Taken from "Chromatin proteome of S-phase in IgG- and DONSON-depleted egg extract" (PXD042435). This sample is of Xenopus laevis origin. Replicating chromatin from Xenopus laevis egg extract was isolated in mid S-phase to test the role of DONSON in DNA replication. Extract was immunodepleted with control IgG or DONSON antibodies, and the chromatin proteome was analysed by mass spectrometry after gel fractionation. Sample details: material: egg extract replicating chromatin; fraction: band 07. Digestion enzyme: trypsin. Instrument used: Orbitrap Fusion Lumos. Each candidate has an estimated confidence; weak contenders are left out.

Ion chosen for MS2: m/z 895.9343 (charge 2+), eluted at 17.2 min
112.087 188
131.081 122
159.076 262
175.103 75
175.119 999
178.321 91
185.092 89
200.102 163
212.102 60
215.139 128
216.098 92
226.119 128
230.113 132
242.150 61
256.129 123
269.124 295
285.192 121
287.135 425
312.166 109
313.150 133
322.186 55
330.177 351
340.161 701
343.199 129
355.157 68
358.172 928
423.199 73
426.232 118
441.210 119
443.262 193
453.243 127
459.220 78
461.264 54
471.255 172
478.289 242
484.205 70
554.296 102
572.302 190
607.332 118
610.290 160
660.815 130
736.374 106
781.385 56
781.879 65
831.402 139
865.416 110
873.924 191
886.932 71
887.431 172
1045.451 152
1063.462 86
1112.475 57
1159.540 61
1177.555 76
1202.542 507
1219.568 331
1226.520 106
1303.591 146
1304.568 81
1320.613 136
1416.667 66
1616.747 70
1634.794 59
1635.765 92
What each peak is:
175.119 → y1
478.289 → y3
607.332 → y4
736.374 → y5
865.416 → y6
1219.568 → y9
610.290 → y9++
1320.613 → y10
660.815 → y10++
781.385 → y13++
159.076 → b2
230.113 → b3
287.135 → b4
358.172 → b5
471.255 → b6
572.302 → b7
1616.747 → b15
461.264 → y3-NH3
1202.542 → y9-NH3
1303.591 → y10-NH3
1416.667 → y11-NH3
212.102 → b3-H2O
269.124 → b4-H2O
340.161 → b5-H2O
453.243 → b6-H2O
554.296 → b7-H2O
131.081 → a2
330.177 → a5
443.262 → a6
886.932 → precursor-H2O++
887.431 → precursor-NH3++
200.102 → internal AAG
215.139 → internal IT
226.119 → internal PQ
242.150 → internal GAI
343.199 → internal GAIT
484.205 → internal PQEE
112.087 → Imm-R-NH3
Match: SAAGAITPQEEEEFRR (99%)
Molecular formula: C75H119N23O28; Bond coverage: 11 of 15; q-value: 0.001; Protein match: DNA replication licensing factor mcm5-A (mcm5-a, P55862); Organism: Xenopus laevis; Measured neutral mass: 1789.854 Da; Order not fixed by the main ion series: S1-A2, P8-E10, F14-R15